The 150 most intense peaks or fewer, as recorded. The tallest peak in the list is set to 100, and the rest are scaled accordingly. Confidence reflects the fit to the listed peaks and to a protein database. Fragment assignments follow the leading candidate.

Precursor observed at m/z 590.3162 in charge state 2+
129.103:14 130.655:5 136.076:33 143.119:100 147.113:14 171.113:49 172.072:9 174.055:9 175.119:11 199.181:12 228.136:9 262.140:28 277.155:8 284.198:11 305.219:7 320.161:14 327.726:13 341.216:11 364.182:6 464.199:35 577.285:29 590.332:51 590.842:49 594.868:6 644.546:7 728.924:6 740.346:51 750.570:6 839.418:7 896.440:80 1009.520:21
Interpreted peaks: y1 +K (147.113); y2 +D (262.140); y4 +SD (464.199); y5 +L (577.285); y6 +Y (740.346); y7 +V (839.418); y8 +G (896.440); y9 +L (1009.520); b2 +GL (171.113); b3 +L (284.198); b4 +G (341.216); y1-H2O (129.103); a2 (143.119); internal YL (277.155); internal GVY (320.161); imm(Y) (136.076)
Putative IDs:
1) GLLGVYLSDDK, 0.99
Modified residues: none | Monoisotopic mass: 1178.6183 Da | Source protein: Tetraprenyl-beta-curcumene synthase (ytpB, O34707)

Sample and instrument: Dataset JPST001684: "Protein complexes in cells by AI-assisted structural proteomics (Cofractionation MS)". In terms of species, the sample is from Bacillus subtilis subsp. subtilis str. 168. Sample conditions: strain: 168. The peptides result from digestion with trypsin. Instrument of acquisition: Q Exactive.